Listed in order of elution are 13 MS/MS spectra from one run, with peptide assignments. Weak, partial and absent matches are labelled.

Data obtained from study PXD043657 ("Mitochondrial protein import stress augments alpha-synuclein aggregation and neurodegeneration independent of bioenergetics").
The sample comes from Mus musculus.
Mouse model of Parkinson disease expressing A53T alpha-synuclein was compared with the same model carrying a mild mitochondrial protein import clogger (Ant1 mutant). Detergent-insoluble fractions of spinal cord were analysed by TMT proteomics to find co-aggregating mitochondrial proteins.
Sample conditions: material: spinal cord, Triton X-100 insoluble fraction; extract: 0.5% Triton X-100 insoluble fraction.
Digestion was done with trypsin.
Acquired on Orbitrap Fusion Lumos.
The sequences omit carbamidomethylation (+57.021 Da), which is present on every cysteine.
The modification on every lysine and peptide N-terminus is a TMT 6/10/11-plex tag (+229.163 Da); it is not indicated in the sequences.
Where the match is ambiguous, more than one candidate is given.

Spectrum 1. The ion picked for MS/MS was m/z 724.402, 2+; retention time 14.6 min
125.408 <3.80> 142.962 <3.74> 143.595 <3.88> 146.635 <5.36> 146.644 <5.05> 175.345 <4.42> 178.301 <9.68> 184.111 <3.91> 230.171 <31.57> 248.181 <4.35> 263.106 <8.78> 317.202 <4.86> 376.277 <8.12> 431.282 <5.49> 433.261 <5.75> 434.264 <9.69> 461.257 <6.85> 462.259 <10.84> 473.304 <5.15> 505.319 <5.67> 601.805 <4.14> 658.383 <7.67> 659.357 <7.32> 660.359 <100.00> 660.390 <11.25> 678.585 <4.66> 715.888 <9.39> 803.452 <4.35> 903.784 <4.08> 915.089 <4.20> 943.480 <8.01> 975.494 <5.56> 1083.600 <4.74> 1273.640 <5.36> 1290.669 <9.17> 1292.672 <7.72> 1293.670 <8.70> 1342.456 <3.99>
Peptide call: SRPNSGDEK - 98%
Calculated mass: 1446.7833 Da
Intensity explained: 24%
Bond coverage: 4 of 8
Order not fixed by the main ion series: P3-D7
Annotated peaks:
y1 +K: 376.277
y2 +E: 505.319
y7: 975.494
b1 +S: 317.202
b2 +R: 473.304
b7: 943.480
y4-H2O: 659.357
precursor-NH3(2+): 715.888
cleaved tag: 230.171

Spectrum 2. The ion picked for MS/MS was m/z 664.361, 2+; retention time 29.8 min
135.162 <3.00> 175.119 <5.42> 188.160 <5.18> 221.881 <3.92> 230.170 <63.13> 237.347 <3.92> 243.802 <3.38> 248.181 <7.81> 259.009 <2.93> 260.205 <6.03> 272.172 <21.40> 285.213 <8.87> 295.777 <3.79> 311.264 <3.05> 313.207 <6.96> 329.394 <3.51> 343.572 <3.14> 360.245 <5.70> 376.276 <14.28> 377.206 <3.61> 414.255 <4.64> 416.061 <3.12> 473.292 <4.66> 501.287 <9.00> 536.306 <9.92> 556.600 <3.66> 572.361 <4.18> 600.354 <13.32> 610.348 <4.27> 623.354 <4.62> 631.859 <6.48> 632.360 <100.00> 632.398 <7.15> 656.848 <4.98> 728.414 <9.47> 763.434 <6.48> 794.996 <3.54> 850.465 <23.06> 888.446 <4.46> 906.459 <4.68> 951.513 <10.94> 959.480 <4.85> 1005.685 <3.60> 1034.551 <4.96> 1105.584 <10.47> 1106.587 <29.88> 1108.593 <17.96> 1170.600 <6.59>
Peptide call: M(ox)TSVQCK - 90%
Calculated mass: 1326.7041 Da
Intensity explained: 54%
Bond coverage: 5 of 6
Order not fixed by the main ion series: V4-Q5
Annotated peaks:
y1 +K: 376.276
y2 +C: 536.306
y4 +VQ: 763.434
y5 +S: 850.465
y6 +T: 951.513
b1 +M(ox): 377.206
b2-CH4SO: 414.255
b3-CH4SO: 501.287
b4-CH4SO: 600.354
b5-CH4SO: 728.414
b6-CH4SO: 888.446
precursor-CH4SO(2+): 632.360
cleaved tag: 230.170

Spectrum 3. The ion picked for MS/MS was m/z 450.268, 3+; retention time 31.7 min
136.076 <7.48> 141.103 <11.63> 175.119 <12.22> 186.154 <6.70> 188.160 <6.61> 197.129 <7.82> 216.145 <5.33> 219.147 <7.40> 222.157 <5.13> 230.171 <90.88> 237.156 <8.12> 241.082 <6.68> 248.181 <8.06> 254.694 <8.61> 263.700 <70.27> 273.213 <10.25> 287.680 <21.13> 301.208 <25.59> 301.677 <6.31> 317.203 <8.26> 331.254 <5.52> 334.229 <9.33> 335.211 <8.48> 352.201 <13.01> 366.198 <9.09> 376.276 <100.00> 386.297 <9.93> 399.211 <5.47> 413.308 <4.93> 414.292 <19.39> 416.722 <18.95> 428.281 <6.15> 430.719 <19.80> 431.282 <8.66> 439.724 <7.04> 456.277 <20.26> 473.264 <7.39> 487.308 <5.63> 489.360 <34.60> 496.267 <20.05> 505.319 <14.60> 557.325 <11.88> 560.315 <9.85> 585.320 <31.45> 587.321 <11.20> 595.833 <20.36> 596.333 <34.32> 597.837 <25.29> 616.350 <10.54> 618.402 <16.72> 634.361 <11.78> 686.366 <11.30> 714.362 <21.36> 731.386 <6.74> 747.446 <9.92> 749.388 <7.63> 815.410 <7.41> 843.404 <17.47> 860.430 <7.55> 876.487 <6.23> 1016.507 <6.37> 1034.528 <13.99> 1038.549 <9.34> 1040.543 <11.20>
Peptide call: SREEELK - 99%
Calculated mass: 1347.7764 Da
Intensity explained: 41%
Bond coverage: 6 of 6
Order not fixed by the main ion series: none
Annotated peaks:
y1 +K: 376.276
y2 +L: 489.360
y3 +E: 618.402
y4 +E: 747.446
y5 +E: 876.487
b1 +S: 317.203
b2(2+) +R: 237.156
b3(2+) +E: 301.677
b4 +E: 731.386
b4(2+): 366.198
b5 +E: 860.430
b5(2+): 430.719
b2-NH3: 456.277
b3-NH3: 585.320
b4-NH3: 714.362
b5-NH3: 843.404
cleaved tag: 230.171

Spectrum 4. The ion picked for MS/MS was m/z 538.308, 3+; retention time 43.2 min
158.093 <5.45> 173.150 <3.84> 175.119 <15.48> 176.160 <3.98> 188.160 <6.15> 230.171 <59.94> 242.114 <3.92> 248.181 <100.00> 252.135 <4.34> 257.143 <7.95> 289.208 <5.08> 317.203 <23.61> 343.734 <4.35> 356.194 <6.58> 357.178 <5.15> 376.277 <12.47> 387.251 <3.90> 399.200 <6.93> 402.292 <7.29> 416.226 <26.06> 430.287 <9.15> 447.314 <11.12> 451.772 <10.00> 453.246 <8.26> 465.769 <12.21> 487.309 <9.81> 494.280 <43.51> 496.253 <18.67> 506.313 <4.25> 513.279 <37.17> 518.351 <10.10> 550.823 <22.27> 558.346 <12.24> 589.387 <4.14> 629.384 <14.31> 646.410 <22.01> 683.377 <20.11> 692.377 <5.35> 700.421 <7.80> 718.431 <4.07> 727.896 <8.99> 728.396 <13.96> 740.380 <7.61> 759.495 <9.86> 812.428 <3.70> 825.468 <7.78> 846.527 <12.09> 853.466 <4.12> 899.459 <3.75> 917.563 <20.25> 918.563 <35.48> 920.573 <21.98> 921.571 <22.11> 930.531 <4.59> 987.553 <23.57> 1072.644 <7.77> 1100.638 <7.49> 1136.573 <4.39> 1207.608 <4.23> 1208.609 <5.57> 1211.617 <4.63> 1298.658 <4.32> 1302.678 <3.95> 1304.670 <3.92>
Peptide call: APDICGVVAAAIAR - 40%
Annotated peaks:
y1 +R: 175.119
y4 +AIA: 430.287
y10: 987.553
y10(2+): 494.280
y11 +I: 1100.638
y11(2+): 550.823
y1-NH3: 158.093

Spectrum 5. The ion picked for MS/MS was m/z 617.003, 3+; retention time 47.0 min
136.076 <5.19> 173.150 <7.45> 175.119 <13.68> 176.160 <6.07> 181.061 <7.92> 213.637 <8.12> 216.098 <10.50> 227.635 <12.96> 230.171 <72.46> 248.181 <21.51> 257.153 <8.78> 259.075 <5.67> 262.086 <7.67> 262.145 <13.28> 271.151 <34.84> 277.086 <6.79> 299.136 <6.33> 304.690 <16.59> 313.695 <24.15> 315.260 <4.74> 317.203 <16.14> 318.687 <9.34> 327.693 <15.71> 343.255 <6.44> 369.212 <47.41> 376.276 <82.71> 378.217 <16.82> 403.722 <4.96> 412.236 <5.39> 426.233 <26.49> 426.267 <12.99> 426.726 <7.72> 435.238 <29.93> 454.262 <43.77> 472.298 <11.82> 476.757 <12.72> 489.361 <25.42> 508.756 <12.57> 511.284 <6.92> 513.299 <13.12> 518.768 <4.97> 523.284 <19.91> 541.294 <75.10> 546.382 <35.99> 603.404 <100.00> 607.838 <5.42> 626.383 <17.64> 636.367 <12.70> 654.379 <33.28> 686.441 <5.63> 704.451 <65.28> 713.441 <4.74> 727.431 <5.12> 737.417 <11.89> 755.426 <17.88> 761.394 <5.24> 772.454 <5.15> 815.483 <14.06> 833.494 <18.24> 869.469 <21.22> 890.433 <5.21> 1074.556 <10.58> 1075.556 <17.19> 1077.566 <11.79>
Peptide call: SHSITNM(ox)ETGGLK - 99%
Calculated mass: 1847.9817 Da
Intensity explained: 80%
Bond coverage: 12 of 12
Order not fixed by the main ion series: none
Annotated peaks:
y1 +K: 376.276
y2 +L: 489.361
y3 +G: 546.382
y4 +G: 603.404
y5 +T: 704.451
y6 +E: 833.494
b1 +S: 317.203
b2 +H: 454.262
b2(2+): 227.635
b3 +S: 541.294
b3(2+): 271.151
b4 +I: 654.379
b4(2+): 327.693
b5 +T: 755.426
b5(2+): 378.217
b6 +N: 869.469
b6(2+): 435.238
b7(2+) +M(ox): 508.756
y5-H2O: 686.441
y6-H2O: 815.483
b3-H2O: 523.284
b3-H2O(2+): 262.145
b4-H2O: 636.367
b4-H2O(2+): 318.687
b5-H2O: 737.417
b5-H2O(2+): 369.212
b6-H2O(2+): 426.233
b6-NH3(2+): 426.726
a2: 426.267
a3: 513.299
a4: 626.383
a5: 727.431
int(TN): 216.098
int(M(ox)E-H2O): 259.075
int(NM(ox)): 262.086
int(M(ox)E): 277.086
cleaved tag: 230.171

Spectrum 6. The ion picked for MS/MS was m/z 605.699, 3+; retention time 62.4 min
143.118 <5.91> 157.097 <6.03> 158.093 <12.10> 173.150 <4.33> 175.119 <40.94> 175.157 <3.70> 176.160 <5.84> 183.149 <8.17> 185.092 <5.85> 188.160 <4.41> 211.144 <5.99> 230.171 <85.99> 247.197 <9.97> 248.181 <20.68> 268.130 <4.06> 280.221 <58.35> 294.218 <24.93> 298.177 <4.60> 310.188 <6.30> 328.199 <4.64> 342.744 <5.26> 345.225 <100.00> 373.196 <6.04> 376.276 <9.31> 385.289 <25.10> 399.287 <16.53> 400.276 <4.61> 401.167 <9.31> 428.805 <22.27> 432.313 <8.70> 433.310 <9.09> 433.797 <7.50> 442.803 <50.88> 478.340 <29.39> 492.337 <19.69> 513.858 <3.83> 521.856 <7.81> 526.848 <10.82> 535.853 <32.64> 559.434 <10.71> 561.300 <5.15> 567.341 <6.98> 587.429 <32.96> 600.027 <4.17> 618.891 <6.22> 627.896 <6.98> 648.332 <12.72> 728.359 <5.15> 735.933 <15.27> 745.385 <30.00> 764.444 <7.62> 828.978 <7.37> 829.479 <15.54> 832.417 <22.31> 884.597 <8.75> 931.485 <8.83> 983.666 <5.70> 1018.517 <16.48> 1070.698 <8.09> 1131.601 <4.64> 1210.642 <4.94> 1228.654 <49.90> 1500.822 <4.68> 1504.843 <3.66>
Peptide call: KPLSVSPSTDGLR - 99%
Calculated mass: 1814.0667 Da
Intensity explained: 72%
Bond coverage: 11 of 12
Order not fixed by the main ion series: T9-D10
Annotated peaks:
y1 +R: 175.119
y3 +GL: 345.225
y5 +TD: 561.300
y6 +S: 648.332
y7 +P: 745.385
y7(2+): 373.196
y8 +S: 832.417
y9 +V: 931.485
y10 +S: 1018.517
y11 +L: 1131.601
y12 +P: 1228.654
b1 +K: 587.429
b1(2+): 294.218
b2(2+) +P: 342.744
b3(2+) +L: 399.287
b4 +S: 884.597
b4(2+): 442.803
b5 +V: 983.666
b5(2+): 492.337
b6 +S: 1070.698
b6(2+): 535.853
b8(2+) +PS: 627.896
b10(2+) +TD: 735.933
b11(2+) +G: 764.444
y1-NH3: 158.093
y3-NH3: 328.199
y7-NH3: 728.359
y12-H2O: 1210.642
b4-H2O(2+): 433.797
b6-H2O(2+): 526.848
b8-H2O(2+): 618.891
a1: 559.434
precursor-NH3(3+): 600.027
int(SP-CO): 157.097
int(PL-CO): 183.149
int(SP): 185.092
int(PL): 211.144
int(PLS): 298.177
int(PSTD): 401.167
cleaved tag: 230.171

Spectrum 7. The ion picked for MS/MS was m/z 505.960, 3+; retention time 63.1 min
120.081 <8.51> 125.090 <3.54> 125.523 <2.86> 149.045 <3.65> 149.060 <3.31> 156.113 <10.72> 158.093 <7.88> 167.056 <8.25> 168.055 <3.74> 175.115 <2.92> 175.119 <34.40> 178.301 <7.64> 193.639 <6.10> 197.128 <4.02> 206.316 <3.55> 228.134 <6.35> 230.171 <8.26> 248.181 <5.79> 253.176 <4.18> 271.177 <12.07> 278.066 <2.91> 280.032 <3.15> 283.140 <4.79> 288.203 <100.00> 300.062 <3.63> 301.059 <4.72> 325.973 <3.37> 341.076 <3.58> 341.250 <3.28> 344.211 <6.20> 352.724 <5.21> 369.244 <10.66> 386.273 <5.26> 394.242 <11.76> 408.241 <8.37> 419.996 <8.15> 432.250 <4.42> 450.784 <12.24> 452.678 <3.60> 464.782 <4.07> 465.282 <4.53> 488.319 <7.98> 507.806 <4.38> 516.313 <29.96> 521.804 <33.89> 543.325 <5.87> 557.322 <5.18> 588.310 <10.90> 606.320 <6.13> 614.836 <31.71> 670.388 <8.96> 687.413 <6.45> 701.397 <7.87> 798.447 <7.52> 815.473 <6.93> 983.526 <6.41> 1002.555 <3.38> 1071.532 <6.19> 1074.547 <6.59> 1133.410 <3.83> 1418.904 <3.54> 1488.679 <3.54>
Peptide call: VLGDSGELDILR - 85%
Calculated mass: 1514.8507 Da
Intensity explained: 40%
Bond coverage: 5 of 11
Order not fixed by the main ion series: V1-L2, G3-S5, G6-L8, D9-I10
Annotated peaks:
y1 +R: 175.119
y2 +L: 288.203
y4 +DI: 516.313
y7 +GEL: 815.473
y7(2+): 408.241
y10 +GDS: 1074.547
b5: 701.397
y1-NH3: 158.093
y2-NH3: 271.177
y7-NH3: 798.447
cleaved tag: 230.171

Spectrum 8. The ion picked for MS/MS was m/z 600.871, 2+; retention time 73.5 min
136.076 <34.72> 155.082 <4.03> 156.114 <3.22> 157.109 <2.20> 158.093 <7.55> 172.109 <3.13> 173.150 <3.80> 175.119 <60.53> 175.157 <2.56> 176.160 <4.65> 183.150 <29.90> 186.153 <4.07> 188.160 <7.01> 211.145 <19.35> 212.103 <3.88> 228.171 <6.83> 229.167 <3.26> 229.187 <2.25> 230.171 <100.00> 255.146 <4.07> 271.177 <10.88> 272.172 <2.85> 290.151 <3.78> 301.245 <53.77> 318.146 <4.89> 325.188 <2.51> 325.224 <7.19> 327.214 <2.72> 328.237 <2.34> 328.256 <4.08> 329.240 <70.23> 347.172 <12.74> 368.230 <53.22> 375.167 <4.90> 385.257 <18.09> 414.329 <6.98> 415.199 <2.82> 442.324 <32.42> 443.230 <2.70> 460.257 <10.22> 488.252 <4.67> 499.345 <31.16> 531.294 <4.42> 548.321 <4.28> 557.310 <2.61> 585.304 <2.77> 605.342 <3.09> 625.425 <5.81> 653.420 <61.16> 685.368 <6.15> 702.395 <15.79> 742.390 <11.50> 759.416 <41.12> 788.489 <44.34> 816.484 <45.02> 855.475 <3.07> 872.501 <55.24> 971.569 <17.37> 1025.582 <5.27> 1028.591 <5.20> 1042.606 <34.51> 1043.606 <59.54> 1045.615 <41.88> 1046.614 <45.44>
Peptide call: VIGPGYPIR - 99%
Calculated mass: 1199.7229 Da
Intensity explained: 73%
Bond coverage: 7 of 8
Order not fixed by the main ion series: P7-I8
Annotated peaks:
y1 +R: 175.119
y3 +PI: 385.257
y4 +Y: 548.321
y5 +G: 605.342
y6 +P: 702.395
y7 +G: 759.416
y8 +I: 872.501
b1 +V: 329.240
b2 +I: 442.324
b3 +G: 499.345
b5 +PG: 653.420
b6 +Y: 816.484
y1-H2O: 157.109
y1-NH3: 158.093
y2-NH3: 271.177
y3-NH3: 368.230
y4-NH3: 531.294
y6-NH3: 685.368
y7-NH3: 742.390
y8-NH3: 855.475
a1: 301.245
a2: 414.329
a5: 625.425
a6: 788.489
int(GP): 155.082
int(PI-CO): 183.150
int(PI): 211.145
int(GPG): 212.103
int(PGY): 318.146
int(IGPG): 325.188
int(GPGY): 375.167
int(PGYP): 415.199
imm. Y: 136.076
cleaved tag: 230.171

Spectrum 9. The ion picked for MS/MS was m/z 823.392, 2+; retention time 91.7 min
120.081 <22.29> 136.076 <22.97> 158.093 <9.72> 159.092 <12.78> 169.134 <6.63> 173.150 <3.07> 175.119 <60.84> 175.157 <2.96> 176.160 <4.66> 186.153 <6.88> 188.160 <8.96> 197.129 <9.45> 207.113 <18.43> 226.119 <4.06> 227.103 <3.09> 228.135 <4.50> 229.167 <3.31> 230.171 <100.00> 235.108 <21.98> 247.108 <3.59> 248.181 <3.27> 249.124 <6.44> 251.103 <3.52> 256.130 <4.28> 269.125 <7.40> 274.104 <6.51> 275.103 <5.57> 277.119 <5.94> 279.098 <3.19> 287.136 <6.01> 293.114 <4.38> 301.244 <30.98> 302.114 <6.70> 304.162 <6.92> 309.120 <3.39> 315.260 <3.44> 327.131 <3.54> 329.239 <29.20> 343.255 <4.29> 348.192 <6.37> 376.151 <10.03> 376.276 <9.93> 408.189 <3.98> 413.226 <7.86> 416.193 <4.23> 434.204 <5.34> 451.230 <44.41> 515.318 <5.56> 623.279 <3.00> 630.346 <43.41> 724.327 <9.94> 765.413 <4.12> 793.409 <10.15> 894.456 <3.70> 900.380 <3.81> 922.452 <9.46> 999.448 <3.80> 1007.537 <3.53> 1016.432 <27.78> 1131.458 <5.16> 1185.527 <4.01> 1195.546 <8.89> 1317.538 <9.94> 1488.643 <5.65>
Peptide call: VWDYETGDFER - 99%
Calculated mass: 1644.7623 Da
Intensity explained: 73%
Bond coverage: 9 of 10
Order not fixed by the main ion series: G7-D8
Annotated peaks:
y1 +R: 175.119
y2 +E: 304.162
y3 +F: 451.230
y5 +GD: 623.279
y6 +T: 724.327
y8 +YE: 1016.432
y9 +D: 1131.458
y10 +W: 1317.538
b1 +V: 329.239
b2 +W: 515.318
b3 +D: 630.346
b4 +Y: 793.409
b5 +E: 922.452
b8 +TGD: 1195.546
y1-NH3: 158.093
y2-NH3: 287.136
y3-NH3: 434.204
a1: 301.244
a4: 765.413
a5: 894.456
int(FE-CO): 249.124
int(DY-CO): 251.103
int(TGD): 274.104
int(YE-H2O): 275.103
int(FE): 277.119
int(DY): 279.098
int(YE): 293.114
int(WD): 302.114
imm. F: 120.081
imm. Y: 136.076
imm. W: 159.092
cleaved tag: 230.171

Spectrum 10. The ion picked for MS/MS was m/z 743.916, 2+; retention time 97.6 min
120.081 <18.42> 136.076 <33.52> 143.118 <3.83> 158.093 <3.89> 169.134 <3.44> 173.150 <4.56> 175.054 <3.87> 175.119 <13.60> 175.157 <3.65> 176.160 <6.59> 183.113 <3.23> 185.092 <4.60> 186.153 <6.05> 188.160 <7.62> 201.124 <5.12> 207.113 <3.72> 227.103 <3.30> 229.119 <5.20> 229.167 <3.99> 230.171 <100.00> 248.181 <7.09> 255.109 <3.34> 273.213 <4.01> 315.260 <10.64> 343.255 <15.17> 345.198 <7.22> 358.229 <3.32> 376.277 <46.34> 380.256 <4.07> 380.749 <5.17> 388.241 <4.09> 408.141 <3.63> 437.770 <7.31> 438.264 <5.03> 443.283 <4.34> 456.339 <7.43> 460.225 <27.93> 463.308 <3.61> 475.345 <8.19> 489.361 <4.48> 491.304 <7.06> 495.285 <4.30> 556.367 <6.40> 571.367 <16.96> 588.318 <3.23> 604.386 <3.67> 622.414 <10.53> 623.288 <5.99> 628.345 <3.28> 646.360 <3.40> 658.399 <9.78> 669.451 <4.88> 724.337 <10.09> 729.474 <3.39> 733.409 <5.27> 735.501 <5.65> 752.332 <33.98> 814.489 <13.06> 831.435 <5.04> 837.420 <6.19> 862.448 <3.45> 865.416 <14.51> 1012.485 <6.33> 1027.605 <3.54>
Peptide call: DDYEIFVK - 99%
Calculated mass: 1485.8121 Da
Intensity explained: 56%
Bond coverage: 7 of 7
Order not fixed by the main ion series: none
Annotated peaks:
y1 +K: 376.277
y2 +V: 475.345
y3 +F: 622.414
y4 +I: 735.501
y6 +YE: 1027.605
b1 +D: 345.198
b2 +D: 460.225
b3 +Y: 623.288
b4 +E: 752.332
b5 +I: 865.416
b6 +F: 1012.485
a4: 724.337
a5: 837.420
int(DYE): 408.141
imm. F: 120.081
imm. Y: 136.076
cleaved tag: 230.171

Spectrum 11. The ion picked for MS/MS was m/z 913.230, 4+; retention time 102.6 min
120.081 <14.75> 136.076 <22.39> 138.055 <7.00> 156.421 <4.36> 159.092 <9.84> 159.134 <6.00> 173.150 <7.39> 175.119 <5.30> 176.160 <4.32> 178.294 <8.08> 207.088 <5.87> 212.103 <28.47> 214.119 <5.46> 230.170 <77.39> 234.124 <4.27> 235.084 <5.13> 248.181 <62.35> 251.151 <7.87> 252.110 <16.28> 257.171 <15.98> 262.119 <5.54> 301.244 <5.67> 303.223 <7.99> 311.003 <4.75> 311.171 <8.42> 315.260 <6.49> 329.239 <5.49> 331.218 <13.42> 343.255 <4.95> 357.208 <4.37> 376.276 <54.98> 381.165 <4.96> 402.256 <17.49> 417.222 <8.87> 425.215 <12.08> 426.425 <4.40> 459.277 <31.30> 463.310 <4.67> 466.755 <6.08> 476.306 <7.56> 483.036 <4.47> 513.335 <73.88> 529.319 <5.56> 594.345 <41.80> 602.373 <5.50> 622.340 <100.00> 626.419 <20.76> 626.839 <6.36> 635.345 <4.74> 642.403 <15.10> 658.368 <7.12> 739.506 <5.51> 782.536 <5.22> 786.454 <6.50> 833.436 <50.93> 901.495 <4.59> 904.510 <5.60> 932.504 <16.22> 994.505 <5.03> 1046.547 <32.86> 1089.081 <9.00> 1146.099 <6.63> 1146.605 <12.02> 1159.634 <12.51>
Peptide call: TAGYPNVNIHNFTTSWRDGM(ox)AFNALIHK - 90%
Calculated mass: 3648.8666 Da
Intensity explained: 72%
Bond coverage: 12 of 27
Order not fixed by the main ion series: P5-N6, H10-A24
Annotated peaks:
y1 +K: 376.276
y2 +H: 513.335
y2(2+): 257.171
y3 +I: 626.419
y4 +L: 739.506
b1 +T: 331.218
b2 +A: 402.256
b3 +G: 459.277
b4 +Y: 622.340
b6 +PN: 833.436
b7 +V: 932.504
b8 +N: 1046.547
b9 +I: 1159.634
a1: 303.223
a4: 594.345
a7: 904.510
int(PN): 212.103
int(NV): 214.119
int(NF-CO): 234.124
int(IH): 251.151
int(HN): 252.110
int(NF): 262.119
int(PNV): 311.171
int(PNVN): 425.215
imm. F: 120.081
imm. Y: 136.076
imm. W: 159.092
cleaved tag: 230.170

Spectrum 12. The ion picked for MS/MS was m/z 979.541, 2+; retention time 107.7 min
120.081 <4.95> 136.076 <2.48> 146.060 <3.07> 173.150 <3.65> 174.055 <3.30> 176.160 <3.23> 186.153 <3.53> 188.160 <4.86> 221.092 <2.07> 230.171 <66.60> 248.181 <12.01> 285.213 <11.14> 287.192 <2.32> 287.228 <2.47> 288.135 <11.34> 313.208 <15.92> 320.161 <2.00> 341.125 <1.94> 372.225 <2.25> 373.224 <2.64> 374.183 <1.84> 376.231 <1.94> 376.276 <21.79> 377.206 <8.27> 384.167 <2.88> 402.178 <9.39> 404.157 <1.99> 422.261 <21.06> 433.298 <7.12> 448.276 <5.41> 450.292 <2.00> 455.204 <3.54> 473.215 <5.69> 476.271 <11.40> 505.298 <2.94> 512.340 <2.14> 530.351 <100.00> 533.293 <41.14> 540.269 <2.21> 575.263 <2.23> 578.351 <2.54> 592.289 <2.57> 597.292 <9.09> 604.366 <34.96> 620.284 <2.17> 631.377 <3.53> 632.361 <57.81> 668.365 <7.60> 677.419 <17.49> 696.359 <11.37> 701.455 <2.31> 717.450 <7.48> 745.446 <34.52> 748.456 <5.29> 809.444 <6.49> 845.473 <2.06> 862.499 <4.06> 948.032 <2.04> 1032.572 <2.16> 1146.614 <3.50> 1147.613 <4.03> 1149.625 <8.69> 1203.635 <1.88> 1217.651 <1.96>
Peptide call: HGSANINDRSMLGK - 90%
Calculated mass: 1957.0569 Da
Intensity explained: 23%
Bond coverage: 5 of 13
Order not fixed by the main ion series: H1-N5, N7-S10, M11-L12
Annotated peaks:
y1 +K: 376.276
y2 +G: 433.298
y4 +ML: 677.419
y8: 1149.625
b5: 696.359
b6 +I: 809.444
a5: 668.365
cleaved tag: 230.171

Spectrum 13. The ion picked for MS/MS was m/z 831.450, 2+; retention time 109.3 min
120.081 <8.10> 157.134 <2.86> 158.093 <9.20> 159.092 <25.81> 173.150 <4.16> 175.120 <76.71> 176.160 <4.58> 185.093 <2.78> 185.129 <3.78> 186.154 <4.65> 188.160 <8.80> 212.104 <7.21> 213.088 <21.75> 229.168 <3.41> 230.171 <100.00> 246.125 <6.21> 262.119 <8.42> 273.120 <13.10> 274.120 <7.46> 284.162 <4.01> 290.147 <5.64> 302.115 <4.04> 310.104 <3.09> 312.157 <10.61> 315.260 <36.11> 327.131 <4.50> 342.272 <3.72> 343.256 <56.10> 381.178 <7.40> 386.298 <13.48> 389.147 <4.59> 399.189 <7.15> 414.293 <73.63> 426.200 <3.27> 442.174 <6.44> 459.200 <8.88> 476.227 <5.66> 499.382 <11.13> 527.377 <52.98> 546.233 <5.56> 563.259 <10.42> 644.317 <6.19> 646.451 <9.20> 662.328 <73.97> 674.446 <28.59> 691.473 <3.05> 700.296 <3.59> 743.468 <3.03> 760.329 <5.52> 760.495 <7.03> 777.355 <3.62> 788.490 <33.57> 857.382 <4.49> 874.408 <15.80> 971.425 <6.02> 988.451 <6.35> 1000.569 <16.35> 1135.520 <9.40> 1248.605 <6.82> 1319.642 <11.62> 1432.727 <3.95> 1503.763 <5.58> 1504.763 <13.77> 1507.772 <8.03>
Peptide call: LALFNPDVSWDR - 99%
Calculated mass: 1660.8776 Da
Intensity explained: 91%
Bond coverage: 11 of 11
Order not fixed by the main ion series: none
Annotated peaks:
y1 +R: 175.120
y2 +D: 290.147
y3 +W: 476.227
y4 +S: 563.259
y5 +V: 662.328
y6 +D: 777.355
y7 +P: 874.408
y8 +N: 988.451
y9 +F: 1135.520
y10 +L: 1248.605
y11 +A: 1319.642
b1 +L: 343.256
b2 +A: 414.293
b3 +L: 527.377
b4 +F: 674.446
b5 +N: 788.490
b7 +PD: 1000.569
y1-NH3: 158.093
y2-NH3: 273.120
y3-NH3: 459.200
y4-NH3: 546.233
y5-H2O: 644.317
y6-NH3: 760.329
y7-NH3: 857.382
y8-NH3: 971.425
a1: 315.260
a2: 386.298
a3: 499.382
a4: 646.451
a5: 760.495
int(AL-CO): 157.134
int(PD-CO): 185.093
int(AL): 185.129
int(NP): 212.104
int(PD): 213.088
int(SW-CO): 246.125
int(FN): 262.119
int(SW): 274.120
int(WD): 302.115
int(PDV): 312.157
int(NPD): 327.131
int(SWD): 389.147
int(PDVS): 399.189
int(NPDV): 426.200
int(PDVSWD): 700.296
imm. F: 120.081
imm. W: 159.092
cleaved tag: 230.171